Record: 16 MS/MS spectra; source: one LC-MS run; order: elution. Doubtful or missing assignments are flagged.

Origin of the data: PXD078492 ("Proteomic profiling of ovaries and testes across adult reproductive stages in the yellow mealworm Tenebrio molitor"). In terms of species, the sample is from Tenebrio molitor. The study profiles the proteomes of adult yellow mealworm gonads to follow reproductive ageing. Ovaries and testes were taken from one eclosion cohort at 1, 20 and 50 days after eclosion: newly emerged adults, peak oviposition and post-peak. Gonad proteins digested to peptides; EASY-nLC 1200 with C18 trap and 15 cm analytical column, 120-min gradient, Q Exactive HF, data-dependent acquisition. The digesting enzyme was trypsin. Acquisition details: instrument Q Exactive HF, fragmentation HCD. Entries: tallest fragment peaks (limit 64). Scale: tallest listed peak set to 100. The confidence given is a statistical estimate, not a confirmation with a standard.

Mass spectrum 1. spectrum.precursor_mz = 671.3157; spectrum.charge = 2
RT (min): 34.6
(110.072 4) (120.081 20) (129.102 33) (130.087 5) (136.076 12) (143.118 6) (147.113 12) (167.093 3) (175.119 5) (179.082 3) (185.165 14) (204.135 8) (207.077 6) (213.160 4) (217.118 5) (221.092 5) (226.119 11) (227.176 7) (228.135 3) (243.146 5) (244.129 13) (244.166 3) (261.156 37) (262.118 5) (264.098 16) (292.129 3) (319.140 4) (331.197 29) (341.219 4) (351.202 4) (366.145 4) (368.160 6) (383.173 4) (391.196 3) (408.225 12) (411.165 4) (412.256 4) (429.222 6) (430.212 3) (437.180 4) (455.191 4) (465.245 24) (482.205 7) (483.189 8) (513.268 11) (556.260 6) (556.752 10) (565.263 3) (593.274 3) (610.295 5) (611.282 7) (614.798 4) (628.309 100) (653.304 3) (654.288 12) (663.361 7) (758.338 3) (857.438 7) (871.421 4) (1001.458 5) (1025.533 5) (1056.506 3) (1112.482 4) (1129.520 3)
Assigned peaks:
- y1, 175.119
- y6, 663.361
- y7, 857.438
- y7 2+, 429.222
- y9, 1025.533
- y9 2+, 513.268
- imm. H, 110.072
- imm. F, 120.081
Peptide: DSNPAH[Carbamidomethyl]NVAGFR - 40%

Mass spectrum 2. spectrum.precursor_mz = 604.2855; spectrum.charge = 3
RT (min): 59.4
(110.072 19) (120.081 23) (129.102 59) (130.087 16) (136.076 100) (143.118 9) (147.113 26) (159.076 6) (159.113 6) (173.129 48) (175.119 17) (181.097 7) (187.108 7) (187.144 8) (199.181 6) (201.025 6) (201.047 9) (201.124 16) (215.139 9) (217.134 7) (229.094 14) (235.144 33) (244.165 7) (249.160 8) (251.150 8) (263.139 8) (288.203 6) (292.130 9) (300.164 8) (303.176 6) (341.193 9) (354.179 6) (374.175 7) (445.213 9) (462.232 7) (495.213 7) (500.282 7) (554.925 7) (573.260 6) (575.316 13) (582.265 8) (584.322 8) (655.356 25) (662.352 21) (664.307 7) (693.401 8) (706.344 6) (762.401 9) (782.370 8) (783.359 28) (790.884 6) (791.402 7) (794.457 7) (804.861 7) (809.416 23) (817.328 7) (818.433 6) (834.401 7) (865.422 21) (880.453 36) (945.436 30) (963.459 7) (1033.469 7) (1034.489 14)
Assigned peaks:
- y1, 175.119
- y4, 462.232
- y5, 575.316
- y8, 963.459
- y9, 1034.489
- y14 2+, 804.861
- b2, 201.124
- y8-H2O, 945.436
- a2, 173.129
- internal MLAE, 445.213
Peptide: TVSDDEKAEQMLAESR isolated at M+2 - 99%

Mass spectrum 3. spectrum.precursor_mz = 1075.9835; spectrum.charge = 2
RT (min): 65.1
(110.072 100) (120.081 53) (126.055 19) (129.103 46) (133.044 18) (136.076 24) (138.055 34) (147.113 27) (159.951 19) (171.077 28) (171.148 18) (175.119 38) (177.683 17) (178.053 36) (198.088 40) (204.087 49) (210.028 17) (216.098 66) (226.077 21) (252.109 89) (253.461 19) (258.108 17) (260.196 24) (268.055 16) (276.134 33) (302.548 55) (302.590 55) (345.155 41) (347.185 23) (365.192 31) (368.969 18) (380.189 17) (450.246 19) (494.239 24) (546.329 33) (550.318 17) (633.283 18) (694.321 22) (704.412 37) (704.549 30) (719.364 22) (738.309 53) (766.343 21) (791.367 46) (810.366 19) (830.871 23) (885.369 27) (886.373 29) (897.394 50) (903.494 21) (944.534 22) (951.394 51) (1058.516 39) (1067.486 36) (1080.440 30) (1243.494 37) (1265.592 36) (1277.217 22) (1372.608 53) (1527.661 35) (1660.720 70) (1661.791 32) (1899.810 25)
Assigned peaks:
- y1, 147.113
- y2, 260.196
- y5, 546.329
- y12, 1265.592
- y14, 1527.661
- b2, 252.109
- b3, 365.192
- b4, 494.239
- b6, 738.309
- b7, 885.369
- y1-H2O, 129.103
- b3-H2O, 347.185
- imm. H, 110.072
- imm. F, 120.081
- b7 13C, 886.373
Peptide: HNIEEDFGSEESTESAQIK isolated at M+1 - 99%

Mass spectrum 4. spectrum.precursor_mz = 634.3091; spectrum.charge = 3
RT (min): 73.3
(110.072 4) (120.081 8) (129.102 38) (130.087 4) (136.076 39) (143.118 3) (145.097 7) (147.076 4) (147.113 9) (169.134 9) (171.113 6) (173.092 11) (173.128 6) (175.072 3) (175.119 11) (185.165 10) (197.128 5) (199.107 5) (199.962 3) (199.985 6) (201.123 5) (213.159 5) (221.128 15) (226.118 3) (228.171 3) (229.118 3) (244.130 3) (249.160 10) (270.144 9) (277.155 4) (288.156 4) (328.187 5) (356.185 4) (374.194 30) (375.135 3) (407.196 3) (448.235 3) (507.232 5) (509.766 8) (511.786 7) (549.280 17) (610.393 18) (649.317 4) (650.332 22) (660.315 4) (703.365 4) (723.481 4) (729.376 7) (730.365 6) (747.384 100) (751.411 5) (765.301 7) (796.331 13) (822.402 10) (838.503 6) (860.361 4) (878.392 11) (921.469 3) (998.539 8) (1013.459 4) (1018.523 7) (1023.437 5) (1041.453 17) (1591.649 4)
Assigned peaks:
- y1, 175.119
- y3, 448.235
- y4, 549.280
- y5, 650.332
- y6, 747.384
- y6 2+, 374.194
- b2, 277.155
- b5, 649.317
- b8, 878.392
- b9, 1041.453
- y6-H2O, 729.376
- y6-NH3, 730.365
- b9-H2O, 1023.437
- a2, 249.160
- a9, 1013.459
- internal PT-CO, 171.113
- internal PT, 199.107
- internal DK, 244.130
- imm. Y, 136.076
Peptide: LYDKEGN[Deamidated]GYIPTTC[Carbamidomethyl]LR - 95%

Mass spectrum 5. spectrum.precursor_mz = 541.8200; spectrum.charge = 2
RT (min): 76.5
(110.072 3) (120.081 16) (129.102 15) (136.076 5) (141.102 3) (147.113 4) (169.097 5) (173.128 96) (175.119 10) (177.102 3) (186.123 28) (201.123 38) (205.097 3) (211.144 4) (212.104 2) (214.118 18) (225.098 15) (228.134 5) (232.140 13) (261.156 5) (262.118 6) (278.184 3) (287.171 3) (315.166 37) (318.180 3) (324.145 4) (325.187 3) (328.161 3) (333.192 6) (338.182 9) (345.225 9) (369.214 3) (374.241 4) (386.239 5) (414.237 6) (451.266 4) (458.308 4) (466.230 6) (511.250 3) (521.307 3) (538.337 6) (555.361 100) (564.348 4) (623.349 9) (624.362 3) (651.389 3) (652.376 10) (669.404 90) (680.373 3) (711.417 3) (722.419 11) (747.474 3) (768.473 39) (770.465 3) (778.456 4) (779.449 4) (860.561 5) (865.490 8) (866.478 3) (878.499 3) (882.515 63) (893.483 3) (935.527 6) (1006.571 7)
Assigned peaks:
- y1, 175.119
- y2, 232.140
- y3, 345.225
- y4, 458.308
- y5, 555.361
- y5 2+, 278.184
- y6, 669.404
- y7, 768.473
- y8, 882.515
- b2, 201.123
- b3, 315.166
- b4, 414.237
- y5-NH3, 538.337
- y6-NH3, 652.376
- y8-NH3, 865.490
- b5-NH3, 511.250
- a2, 173.128
- a3, 287.171
- a4, 386.239
- internal NV-CO, 186.123
- internal PL, 211.144
- internal NP, 212.104
- internal NV, 214.118
- internal LN, 228.134
- internal NPL, 325.187
- internal NVN, 328.161
Peptide: SLNVNPLLGR - 99%

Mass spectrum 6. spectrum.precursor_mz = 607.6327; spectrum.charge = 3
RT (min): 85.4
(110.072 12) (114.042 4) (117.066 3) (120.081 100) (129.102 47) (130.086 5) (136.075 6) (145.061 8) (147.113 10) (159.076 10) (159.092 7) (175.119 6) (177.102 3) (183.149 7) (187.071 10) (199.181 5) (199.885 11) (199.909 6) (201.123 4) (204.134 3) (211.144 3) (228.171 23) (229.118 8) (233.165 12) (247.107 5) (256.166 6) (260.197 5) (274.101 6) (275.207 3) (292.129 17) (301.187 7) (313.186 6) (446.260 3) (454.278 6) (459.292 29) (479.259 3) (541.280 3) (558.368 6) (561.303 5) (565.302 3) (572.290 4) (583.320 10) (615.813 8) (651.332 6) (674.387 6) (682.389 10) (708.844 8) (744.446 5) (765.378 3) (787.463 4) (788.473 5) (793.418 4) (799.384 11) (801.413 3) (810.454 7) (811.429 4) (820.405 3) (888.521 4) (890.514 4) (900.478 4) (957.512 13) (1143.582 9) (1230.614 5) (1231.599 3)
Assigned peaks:
- y1, 147.113
- y2, 260.197
- y3, 454.278
- y4, 583.320
- y5, 682.389
- y6, 810.454
- y7, 957.512
- y7 2+, 479.259
- y9, 1143.582
- y9 2+, 572.290
- y10, 1230.614
- y10 2+, 615.813
- y11 2+, 651.332
- y12 2+, 708.844
- y13 2+, 765.378
- b2, 145.061
- b3, 292.129
- y1-H2O, 129.102
- y1-NH3, 130.086
- y4-H2O, 565.302
- y6-NH3, 793.418
- a2, 117.066
- internal AS, 159.076
- internal DA, 187.071
- internal ID-CO, 201.123
- internal ID, 229.118
- imm. H, 110.072
- imm. F, 120.081
Peptide: SGFIDASGEFQVEH[Carbamidomethyl]IK - 75%

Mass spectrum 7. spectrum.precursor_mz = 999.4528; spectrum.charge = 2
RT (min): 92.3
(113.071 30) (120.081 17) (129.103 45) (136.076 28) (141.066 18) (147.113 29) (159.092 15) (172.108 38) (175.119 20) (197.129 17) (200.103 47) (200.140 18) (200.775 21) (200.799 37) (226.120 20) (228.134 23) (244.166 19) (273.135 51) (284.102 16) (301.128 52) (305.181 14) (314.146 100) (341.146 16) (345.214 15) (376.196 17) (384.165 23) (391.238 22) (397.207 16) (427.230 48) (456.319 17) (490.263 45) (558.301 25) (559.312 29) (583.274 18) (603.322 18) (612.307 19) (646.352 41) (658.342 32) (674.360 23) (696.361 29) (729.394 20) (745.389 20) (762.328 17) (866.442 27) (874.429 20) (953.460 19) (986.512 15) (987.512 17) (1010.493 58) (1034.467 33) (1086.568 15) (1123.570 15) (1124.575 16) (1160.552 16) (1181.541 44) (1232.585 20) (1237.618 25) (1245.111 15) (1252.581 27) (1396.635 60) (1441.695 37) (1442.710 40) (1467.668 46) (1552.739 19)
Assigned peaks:
- y1, 175.119
- y3, 376.196
- y5, 603.322
- y6, 674.360
- y7, 745.389
- y8, 874.429
- y9, 1034.467
- y10, 1181.541
- y11, 1252.581
- y13, 1396.635
- y14, 1467.668
- b2, 301.128
- b2-NH3, 284.102
- b3-H2O, 384.165
- b5-H2O, 583.274
- a2, 273.135
- imm. F, 120.081
- imm. W, 159.092
Peptide: NWTQAGSAFC[Carbamidomethyl]EAANLNSR isolated at M+1 - 99%

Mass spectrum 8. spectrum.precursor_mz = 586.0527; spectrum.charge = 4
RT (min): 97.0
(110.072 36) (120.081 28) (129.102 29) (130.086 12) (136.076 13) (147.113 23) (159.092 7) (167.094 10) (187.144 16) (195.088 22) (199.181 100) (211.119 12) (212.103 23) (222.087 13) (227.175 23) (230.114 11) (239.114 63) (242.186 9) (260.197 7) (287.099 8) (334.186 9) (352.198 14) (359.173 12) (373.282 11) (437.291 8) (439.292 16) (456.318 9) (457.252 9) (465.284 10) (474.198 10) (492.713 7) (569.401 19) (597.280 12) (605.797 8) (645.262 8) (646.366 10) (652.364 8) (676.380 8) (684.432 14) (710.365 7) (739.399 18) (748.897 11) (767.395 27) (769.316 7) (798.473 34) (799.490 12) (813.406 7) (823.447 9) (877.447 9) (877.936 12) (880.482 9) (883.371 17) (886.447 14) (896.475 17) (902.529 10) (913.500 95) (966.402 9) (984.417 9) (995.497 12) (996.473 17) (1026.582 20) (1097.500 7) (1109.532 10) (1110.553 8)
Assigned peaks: none
Peptide: unknown

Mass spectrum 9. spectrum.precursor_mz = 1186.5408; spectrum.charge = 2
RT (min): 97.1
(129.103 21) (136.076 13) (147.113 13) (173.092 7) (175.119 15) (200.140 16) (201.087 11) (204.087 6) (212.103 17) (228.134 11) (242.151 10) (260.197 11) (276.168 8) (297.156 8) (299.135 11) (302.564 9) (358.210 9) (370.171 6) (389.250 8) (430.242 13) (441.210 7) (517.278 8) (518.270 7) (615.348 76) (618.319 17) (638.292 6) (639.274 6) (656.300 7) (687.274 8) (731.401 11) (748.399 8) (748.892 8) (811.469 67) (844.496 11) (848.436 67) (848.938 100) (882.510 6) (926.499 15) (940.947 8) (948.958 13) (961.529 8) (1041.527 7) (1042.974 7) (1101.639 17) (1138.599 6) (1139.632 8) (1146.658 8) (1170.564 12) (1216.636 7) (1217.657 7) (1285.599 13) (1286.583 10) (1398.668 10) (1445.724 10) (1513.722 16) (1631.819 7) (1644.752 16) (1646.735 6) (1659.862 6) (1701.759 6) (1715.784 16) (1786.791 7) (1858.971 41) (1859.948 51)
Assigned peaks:
- y1, 175.119
- y2, 276.168
- y3, 389.250
- y5, 615.348
- y7, 811.469
- y8, 926.499
- y9, 1041.527
- y10, 1170.564
- y11, 1285.599
- y12, 1398.668
- y13, 1513.722
- y14, 1644.752
- y15, 1715.784
- y16, 1786.791
- y19 2+, 1042.974
- b2, 173.092
- b7, 656.300
- b7-H2O, 638.292
- b7-NH3, 639.274
- internal PNS, 299.135
- internal PNSA, 370.171
- internal PNSAA, 441.210
Peptide: ATNPNSAAMDLDEDDPVPEITR isolated at M+1 - 99%

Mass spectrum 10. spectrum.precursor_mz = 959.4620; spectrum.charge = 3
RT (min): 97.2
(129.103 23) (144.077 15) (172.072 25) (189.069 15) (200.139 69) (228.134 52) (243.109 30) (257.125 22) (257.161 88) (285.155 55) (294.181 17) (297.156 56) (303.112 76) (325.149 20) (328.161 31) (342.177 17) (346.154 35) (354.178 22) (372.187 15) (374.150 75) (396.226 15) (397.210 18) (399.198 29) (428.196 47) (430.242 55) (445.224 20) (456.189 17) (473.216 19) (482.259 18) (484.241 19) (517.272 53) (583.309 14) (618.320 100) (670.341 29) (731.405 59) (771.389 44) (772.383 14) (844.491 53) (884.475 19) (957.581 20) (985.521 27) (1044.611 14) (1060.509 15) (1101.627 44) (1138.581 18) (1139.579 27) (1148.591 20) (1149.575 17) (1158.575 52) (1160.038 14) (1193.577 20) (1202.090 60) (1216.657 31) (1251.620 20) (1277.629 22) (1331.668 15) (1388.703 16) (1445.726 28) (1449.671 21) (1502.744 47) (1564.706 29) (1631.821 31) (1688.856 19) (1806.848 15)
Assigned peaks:
- y2, 294.181
- y4, 482.259
- y5, 583.309
- y6, 670.341
- y7, 771.389
- y8, 884.475
- y9, 985.521
- y10, 1148.591
- y11, 1277.629
- y13, 1449.671
- y14, 1564.706
- y16, 1806.848
- y19 2+, 1060.509
- y21 2+, 1158.575
- y22 2+, 1202.090
- y23 2+, 1251.620
- b2, 189.069
- b3, 303.112
- b4, 374.150
- b5, 473.216
- y1-H2O, 129.103
- y21-H2O 2+, 1149.575
- y22-NH3 2+, 1193.577
- b5-NH3, 456.189
- a4, 346.154
- a5, 445.224
- internal GNA, 243.109
- internal NAV, 285.155
- internal GNAV, 342.177
- internal NAVS, 372.187
- internal PVAE, 397.210
Peptide: MGNAVSPVAELNKDGDEYTLTSTSTFK isolated at M+1 - 99%

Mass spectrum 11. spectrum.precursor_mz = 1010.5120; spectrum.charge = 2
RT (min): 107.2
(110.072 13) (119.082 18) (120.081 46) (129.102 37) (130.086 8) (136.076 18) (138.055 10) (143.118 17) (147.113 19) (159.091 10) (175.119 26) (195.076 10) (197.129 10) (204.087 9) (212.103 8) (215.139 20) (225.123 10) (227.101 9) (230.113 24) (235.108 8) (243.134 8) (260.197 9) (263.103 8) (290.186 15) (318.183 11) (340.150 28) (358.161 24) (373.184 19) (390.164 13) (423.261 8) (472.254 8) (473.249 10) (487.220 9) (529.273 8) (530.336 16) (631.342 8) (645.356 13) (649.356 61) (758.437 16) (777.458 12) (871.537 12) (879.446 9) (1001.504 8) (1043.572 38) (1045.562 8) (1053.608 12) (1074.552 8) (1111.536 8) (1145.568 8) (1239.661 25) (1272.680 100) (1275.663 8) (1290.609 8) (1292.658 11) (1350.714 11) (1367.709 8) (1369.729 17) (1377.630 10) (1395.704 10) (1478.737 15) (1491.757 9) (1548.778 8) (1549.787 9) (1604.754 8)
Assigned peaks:
- y1, 147.113
- y2, 260.197
- y3, 423.261
- y5, 649.356
- y6, 777.458
- y8, 1053.608
- y10, 1239.661
- y11, 1367.709
- b2, 243.134
- b3, 358.161
- y1-H2O, 129.102
- y1-NH3, 130.086
- y5-H2O, 631.342
- b2-H2O, 225.123
- b3-H2O, 340.150
- b4-H2O, 487.220
- a2, 215.139
- parent-NH3 2+, 1001.504
- internal PEY, 390.164
- imm. F, 120.081
- imm. Y, 136.076
Peptide: EIDFFQGEYLKPEYLK isolated at M+1 - 99%

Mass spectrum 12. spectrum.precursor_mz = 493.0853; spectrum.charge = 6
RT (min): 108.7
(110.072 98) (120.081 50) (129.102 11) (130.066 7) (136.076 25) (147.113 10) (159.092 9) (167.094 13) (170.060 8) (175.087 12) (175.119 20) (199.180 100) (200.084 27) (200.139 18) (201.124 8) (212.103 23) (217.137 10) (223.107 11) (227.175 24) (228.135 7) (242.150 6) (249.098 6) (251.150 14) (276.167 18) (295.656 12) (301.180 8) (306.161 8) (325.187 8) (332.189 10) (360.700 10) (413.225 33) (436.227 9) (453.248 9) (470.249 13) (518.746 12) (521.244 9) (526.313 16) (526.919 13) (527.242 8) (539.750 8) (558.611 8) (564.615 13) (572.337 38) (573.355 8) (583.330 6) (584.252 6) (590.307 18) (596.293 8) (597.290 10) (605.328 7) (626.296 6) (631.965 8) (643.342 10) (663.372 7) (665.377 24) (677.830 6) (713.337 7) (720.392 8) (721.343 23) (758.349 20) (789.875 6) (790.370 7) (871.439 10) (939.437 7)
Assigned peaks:
- y1, 175.119
- y2, 276.167
- y3, 470.249
- y4, 583.330
- y5, 720.392
- y5 2+, 360.700
- y8 2+, 539.750
- y9 2+, 596.293
- y10 2+, 677.830
- y11 2+, 721.343
- y12 2+, 789.875
- y12 3+, 526.919
- y13 3+, 564.615
- y15 3+, 631.965
- y17 3+, 713.337
- b2, 227.175
- a2, 199.180
- internal NI-CO, 200.139
- internal LS, 201.124
- internal PN, 212.103
- internal NI, 228.135
- internal IQ, 242.150
- internal IH, 251.150
- internal IPN, 325.187
- internal PNIQ, 453.248
- internal PNIQH, 590.307
- imm. H, 110.072
- imm. Y, 136.076
- y12 2+ 13C, 790.370
Peptide: LIPNIQHMLSDIHSYLNEDHIH[Carbamidomethyl]TR - 30%; alternatively LIPNIQHMLSDIHSYLNEDH[Carbamidomethyl]IHTR - 25%; alternatively LIPNIQHMLSDIHSYLNE[Carbamidomethyl]DHIHTR - 10%; alternatively LIPNIQHMLSDIHSYLNED[Carbamidomethyl]HIHTR - 10%
The fragments leave the site open.

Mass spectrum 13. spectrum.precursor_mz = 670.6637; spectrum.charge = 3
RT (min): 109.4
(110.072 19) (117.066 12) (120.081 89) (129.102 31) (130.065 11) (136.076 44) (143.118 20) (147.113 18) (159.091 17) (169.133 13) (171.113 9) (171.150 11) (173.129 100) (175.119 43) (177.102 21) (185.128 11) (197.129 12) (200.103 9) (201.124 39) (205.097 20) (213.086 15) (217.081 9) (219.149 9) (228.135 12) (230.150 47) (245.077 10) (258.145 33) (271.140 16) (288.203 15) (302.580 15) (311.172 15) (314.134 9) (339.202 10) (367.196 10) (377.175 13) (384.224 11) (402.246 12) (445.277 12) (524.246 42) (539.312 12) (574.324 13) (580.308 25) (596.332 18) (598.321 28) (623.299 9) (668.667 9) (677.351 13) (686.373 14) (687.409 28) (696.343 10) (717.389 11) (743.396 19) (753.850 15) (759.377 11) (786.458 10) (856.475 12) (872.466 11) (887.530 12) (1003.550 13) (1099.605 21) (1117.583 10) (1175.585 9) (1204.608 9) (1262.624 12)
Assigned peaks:
- y1, 175.119
- y2, 288.203
- y3, 402.246
- y4, 596.332
- y5, 743.396
- y6, 856.475
- y7, 1003.550
- y9, 1175.585
- y10, 1262.624
- y11 2+, 696.343
- y12 2+, 753.850
- b2, 201.124
- b3, 258.145
- y10-NH3 2+, 623.299
- a2, 173.129
- a3, 230.150
- internal IG-CO, 143.118
- internal IG, 171.113
- internal GF-CO, 177.102
- internal GF, 205.097
- internal ES, 217.081
- internal NI, 228.135
- internal DE, 245.077
- imm. H, 110.072
- imm. F, 120.081
Peptide: SIGFVDESGDFLFH[Carbamidomethyl]NIR - 75%

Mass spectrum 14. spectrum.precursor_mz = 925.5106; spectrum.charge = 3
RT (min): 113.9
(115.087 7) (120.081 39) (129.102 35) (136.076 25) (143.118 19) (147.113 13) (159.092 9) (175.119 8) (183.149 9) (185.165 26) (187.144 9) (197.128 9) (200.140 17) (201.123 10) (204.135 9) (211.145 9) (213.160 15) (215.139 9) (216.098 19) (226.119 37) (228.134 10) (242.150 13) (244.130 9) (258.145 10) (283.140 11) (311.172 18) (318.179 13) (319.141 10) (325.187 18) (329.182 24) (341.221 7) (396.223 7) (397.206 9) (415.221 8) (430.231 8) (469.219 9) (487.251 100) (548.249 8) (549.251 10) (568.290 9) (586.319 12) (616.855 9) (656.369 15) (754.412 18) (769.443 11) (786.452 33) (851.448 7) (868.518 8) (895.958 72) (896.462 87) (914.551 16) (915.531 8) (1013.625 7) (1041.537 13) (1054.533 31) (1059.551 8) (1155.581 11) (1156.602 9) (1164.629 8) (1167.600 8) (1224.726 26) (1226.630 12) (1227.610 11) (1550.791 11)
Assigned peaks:
- y1, 147.113
- y4, 487.251
- y4 2+, 244.130
- y5, 586.319
- y9, 1054.533
- y10, 1155.581
- y11, 1226.630
- y14, 1550.791
- b2, 213.160
- b4, 415.221
- b6, 656.369
- b7, 769.443
- b8, 868.518
- b11, 1224.726
- y1-H2O, 129.102
- b4-H2O, 397.206
- a2, 185.165
- internal PAN, 283.140
- internal SLQ-H2O, 311.172
- internal PQV, 325.187
- internal SLQ, 329.182
- internal QLV, 341.221
- internal PQVA, 396.223
- internal PANW, 469.219
- internal PANWV, 568.290
- imm. W, 159.092
Peptide: VIDSLQLVDKIPQVATPANWVPGE[Carbamidomethyl]K - 55%

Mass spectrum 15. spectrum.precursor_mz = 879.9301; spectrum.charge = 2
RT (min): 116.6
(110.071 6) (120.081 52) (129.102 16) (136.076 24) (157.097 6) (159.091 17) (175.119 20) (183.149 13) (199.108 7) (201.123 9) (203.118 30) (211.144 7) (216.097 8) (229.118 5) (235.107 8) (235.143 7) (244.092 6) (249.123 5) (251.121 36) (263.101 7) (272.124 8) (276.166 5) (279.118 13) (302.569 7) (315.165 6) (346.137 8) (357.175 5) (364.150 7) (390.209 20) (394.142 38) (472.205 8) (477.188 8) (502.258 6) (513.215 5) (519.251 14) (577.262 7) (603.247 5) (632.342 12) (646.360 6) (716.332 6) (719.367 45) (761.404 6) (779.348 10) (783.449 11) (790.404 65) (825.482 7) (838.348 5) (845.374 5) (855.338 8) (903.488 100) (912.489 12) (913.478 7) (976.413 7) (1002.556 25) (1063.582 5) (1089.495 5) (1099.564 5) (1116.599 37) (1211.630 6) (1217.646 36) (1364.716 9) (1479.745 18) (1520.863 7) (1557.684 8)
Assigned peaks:
- y1, 175.119
- y3, 390.209
- y4, 519.251
- y5, 632.342
- y6, 719.367
- y7, 790.404
- y8, 903.488
- y9, 1002.556
- y10, 1116.599
- y11, 1217.646
- y12, 1364.716
- y13, 1479.745
- b2, 279.118
- b3, 394.142
- y10-NH3, 1099.564
- b7-NH3, 838.348
- a2, 251.121
- internal SL, 201.123
- internal TN, 216.097
- internal DF-CO, 235.107
- internal FT, 249.123
- internal DF, 263.101
- internal TNV, 315.165
- internal DFT-H2O, 346.137
- internal DFT, 364.150
- imm. F, 120.081
Peptide: FMDFTNVLASLESQR isolated at M+1 - 99%

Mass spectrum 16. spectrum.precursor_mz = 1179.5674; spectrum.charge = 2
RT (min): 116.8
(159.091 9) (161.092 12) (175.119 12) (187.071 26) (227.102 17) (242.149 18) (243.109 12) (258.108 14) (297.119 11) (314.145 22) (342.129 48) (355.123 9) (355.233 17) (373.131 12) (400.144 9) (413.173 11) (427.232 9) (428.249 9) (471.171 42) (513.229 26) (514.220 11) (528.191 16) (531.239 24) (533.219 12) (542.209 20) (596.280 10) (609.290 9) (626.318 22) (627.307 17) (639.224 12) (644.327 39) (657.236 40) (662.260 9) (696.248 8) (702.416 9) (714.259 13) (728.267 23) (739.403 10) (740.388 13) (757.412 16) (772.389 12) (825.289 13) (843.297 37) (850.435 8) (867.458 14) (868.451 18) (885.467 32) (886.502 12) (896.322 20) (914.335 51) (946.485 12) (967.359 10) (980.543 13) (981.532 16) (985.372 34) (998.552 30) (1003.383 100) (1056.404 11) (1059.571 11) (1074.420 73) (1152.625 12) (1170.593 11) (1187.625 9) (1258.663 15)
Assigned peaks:
- y2, 161.092
- y6, 533.219
- y7, 662.260
- y10, 1003.383
- y11, 1074.420
- b5, 531.239
- b6, 644.327
- b7, 757.412
- b8, 885.467
- b9, 998.552
- y10-H2O, 985.372
- y11-H2O, 1056.404
- b5-H2O, 513.229
- b6-H2O, 626.318
- b7-H2O, 739.403
- b7-NH3, 740.388
- b8-H2O, 867.458
- b9-H2O, 980.543
- b9-NH3, 981.532
- internal EG, 187.071
- internal PE, 227.102
- internal IQ, 242.149
- internal GEA, 258.108
- internal PED, 342.129
- internal LIQ, 355.233
- internal NSLI, 428.249
- internal PEDE, 471.171
- internal PEDEG, 528.191
- internal PEDEGE, 657.236
Peptide: IDTNSLIQLLTAAPEDEGEGEAA isolated at M+1 - 90%